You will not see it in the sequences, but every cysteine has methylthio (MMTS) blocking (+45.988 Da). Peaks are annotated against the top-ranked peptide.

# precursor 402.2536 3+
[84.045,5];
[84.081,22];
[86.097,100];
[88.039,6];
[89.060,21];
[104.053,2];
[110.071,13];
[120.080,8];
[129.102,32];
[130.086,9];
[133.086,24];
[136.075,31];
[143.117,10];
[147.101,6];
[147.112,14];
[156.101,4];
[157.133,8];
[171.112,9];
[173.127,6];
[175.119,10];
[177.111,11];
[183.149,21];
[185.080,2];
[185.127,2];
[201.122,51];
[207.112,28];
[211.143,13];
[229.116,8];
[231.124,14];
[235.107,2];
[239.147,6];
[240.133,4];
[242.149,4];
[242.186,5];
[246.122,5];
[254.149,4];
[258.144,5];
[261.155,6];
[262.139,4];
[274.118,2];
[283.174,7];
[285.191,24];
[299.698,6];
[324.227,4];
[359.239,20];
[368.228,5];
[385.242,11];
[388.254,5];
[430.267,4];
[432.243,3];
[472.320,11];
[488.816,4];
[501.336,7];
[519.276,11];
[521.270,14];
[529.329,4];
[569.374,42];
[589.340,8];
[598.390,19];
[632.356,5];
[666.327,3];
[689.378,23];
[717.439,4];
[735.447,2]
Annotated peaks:
m/z 147.112: y1+
m/z 388.254: y3+
m/z 501.336: y4+
m/z 598.390: y5+
m/z 299.698: y5++
m/z 735.447: y6+
m/z 368.228: y6++
m/z 488.816: y8++
m/z 229.116: b2+
m/z 129.102: y1-H2O+
m/z 130.086: y1-NH3+
m/z 258.144: y2-NH3+
m/z 589.340: b5-H2O+
m/z 88.039: a1+
m/z 201.122: a2+
m/z 324.227: PLL internal
m/z 84.045: immonium Q-NH3
m/z 84.081: immonium K-NH3
m/z 86.097: immonium L/I
m/z 110.071: immonium H
Best hit: DILKHPLLQK
ID confidence: 99%
Next best: none in contention
PTMs: none; Error: +4.2 ppm; Share of listed intensity explained: 41%; Bonds covered: 6 of 9; Measured neutral mass: 1203.739 Da; Stretches of unproven order: D1-I2, L3-K4, L8-Q9

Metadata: Sample species: Saccharomyces cerevisiae. Sample details: material: whole cell lysate, affinity pulldown eluate; medium: YPD; time: mid-exponential phase. Digestion enzyme: trypsin. The data come from Q Exactive.